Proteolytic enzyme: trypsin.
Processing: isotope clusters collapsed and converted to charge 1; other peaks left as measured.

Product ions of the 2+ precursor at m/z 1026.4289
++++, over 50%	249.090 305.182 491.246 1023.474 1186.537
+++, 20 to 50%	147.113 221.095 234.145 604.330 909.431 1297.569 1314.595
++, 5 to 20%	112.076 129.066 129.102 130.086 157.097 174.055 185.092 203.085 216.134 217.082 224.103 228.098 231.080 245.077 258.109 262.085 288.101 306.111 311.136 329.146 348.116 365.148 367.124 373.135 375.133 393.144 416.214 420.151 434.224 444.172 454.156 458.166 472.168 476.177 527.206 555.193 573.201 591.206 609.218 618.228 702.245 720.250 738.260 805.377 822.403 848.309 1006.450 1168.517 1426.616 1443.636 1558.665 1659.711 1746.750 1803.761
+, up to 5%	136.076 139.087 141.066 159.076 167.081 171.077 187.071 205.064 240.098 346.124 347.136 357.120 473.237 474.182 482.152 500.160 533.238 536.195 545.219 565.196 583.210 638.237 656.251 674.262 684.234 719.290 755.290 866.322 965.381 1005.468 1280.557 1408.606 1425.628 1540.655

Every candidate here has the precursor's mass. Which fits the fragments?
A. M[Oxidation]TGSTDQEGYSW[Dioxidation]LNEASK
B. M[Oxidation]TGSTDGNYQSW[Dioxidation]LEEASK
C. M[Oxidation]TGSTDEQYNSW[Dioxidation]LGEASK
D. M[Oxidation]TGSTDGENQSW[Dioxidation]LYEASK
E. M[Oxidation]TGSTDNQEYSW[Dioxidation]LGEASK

Option C, M[Oxidation]TGSTDEQYNSW[Dioxidation]LGEASK. The matched b and y ions number 15 for A, 13 for B, 22 for C, 13 for D and 17 for E.

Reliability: 90%
What each peak is: y1 147.11 | y2 234.15 | y3 305.18 | y4 434.22 | y5 491.25 | y6 604.33 | y7 822.40 | y8 909.43 | y9 1023.47 | y10 1186.54 | y11 1314.60 | y12 1443.64 | y13 1558.67 | y14 1659.71 | y15 1746.75 | y16 1803.76 | b2 249.09 | b3 306.11 | b4 393.14 | b6 609.22 | b7 738.26 | b8 866.32 | y1-18 129.10 | y1-17 130.09 | y2-18 216.13 | y4-18 416.21 | y5-18 473.24 | y7-17 805.38 | y9-18 1005.47 | y9-17 1006.45 | y10-18 1168.52 | y11-17 1297.57 | y12-18 1425.63 | y12-17 1426.62 | y13-18 1540.66 | b2-64 185.09 | b2-18 231.08 | b3-18 288.10 | b4-64 329.15 | b4-18 375.13 | b5-18 476.18 | b6-64 545.22 | b6-18 591.21 | b7-64 674.26 | b7-18 720.25 | b8-18 848.31 | b9-64 965.38 | a2 221.10 | a4 365.15 | int. TG-18 141.07 | int. TG 159.08 | int. GE 187.07 | int. TD 217.08 | int. EQ-18 240.10 | int. DE 245.08 | int. EQ 258.11 | int. TDE 346.12 | int. DEQ 373.14 | int. NSW[Dioxidation] 420.15 | int. TDEQ 474.18 | int. NSW[Dioxidation]L 533.24 | int. DEQY 536.20 | Y immonium 136.08